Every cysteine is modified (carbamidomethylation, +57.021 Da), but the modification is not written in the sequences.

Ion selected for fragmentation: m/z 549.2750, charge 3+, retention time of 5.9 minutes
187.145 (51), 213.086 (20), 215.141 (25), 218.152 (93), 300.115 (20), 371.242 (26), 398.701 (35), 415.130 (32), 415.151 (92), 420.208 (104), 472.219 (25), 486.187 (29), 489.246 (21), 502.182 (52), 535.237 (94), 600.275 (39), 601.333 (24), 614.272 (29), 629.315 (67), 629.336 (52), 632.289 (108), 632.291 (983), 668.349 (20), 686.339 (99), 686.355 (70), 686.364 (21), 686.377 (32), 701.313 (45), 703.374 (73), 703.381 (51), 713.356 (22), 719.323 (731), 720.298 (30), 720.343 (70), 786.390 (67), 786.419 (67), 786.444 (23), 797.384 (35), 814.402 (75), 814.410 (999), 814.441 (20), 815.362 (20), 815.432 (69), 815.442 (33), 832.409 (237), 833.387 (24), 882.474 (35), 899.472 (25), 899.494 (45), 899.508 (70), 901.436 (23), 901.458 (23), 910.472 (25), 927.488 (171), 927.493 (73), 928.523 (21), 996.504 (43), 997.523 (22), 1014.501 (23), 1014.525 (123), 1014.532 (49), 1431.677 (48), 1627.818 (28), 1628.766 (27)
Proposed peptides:
- TIREEGQISPDSDAK, 99%
PTMs: none; Molecular formula: C67H112N20O28; Calculated monoisotopic mass: 1644.7955 Da; Error: +4.7 ppm; Backbone bonds with an ion: 10 of 14; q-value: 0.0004
Assignments:
218.152 y2+ +AK
420.208 y4+ +SD
535.237 y5+ +D
632.289 y6+ +P
719.323 y7+ +S
832.409 y8+ +I
1431.677 y13+
215.141 b2+ +TI
371.242 b3+ +R
629.315 b5+ +EE
686.355 b6+ +G
814.402 b7+ +Q
927.488 b8+ +I
1014.525 b9+ +S
614.272 y6-H2O+
701.313 y7-H2O+
472.219 y9-NH3++
668.349 b6-H2O+
797.384 b7-NH3+
398.701 b7-H2O++
910.472 b8-NH3+
996.504 b9-H2O+
187.145 a2+
601.333 a5+
786.419 a7+
899.494 a8+
415.151 int. PDSD
486.187 int. PDSDA

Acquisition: Sample source (organism): Strongyloides stercoralis. Experimental condition: material: infective third-stage larvae (iL3); time: 3 days agar plate culture; extract: RapiGest SF in TEAB lysate, tryptic digest. Digestion was done with trypsin. MS used: TripleTOF 5600.